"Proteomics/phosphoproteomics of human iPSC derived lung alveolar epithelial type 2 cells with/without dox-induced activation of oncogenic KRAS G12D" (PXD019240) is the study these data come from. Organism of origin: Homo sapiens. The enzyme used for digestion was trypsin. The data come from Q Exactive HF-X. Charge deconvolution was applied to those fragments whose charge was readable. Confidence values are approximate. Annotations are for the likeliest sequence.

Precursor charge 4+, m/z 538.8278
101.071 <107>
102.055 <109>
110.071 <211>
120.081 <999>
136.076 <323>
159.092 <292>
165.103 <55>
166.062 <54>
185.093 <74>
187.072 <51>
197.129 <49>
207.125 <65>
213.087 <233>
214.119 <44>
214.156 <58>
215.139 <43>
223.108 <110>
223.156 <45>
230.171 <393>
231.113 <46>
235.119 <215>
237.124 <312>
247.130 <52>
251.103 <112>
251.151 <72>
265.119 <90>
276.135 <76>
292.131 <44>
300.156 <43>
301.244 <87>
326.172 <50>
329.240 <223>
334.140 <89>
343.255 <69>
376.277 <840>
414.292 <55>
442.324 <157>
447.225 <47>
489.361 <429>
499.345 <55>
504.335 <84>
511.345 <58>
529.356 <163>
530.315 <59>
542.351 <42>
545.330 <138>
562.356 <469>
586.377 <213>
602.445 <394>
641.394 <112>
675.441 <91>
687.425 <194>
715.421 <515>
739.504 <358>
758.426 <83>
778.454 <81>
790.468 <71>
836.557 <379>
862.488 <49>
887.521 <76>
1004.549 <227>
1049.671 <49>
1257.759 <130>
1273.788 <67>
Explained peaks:
- 376.277: y1
- 489.361: y2
- 602.445: y3
- 739.504: y4
- 836.557: y5
- 1049.671: y7
- 329.240: b1
- 442.324: b2
- 529.356: b3
- 586.377: b4
- 715.421: b5
- 862.488: b6
- 1273.788: y9-NH3
- 511.345: b3-H2O
- 301.244: a1
- 687.425: a5
- 187.072: internal GE
- 207.125: internal PH-CO
- 214.119: internal VN
- 223.156: internal HL-CO
- 235.119: internal PH
- 251.151: internal HL
- 276.135: internal FQ
- 334.140: internal GEF
- 101.071: immonium Q
- 102.055: immonium E
- 110.071: immonium H
- 120.081: immonium F
- 230.171: cleaved tag
First choice: [+229.1629]-VLSGEFQIVNPHLLK[+229.1629] (confidence 0.99)
Formula: C95[13C]8H168N22[15N]2O25 | Calculated monoisotopic mass: 2151.2822 Da | Mass error: -0.0 ppm | Explained intensity: 63% | Bonds covered: 12 of 14 | Protein: Ribonucleoside-diphosphate reductase large subunit (RRM1, P23921) | Residues: 629-643 | Taxon: Homo sapiens | Precursor neutral mass: 2151.282 Da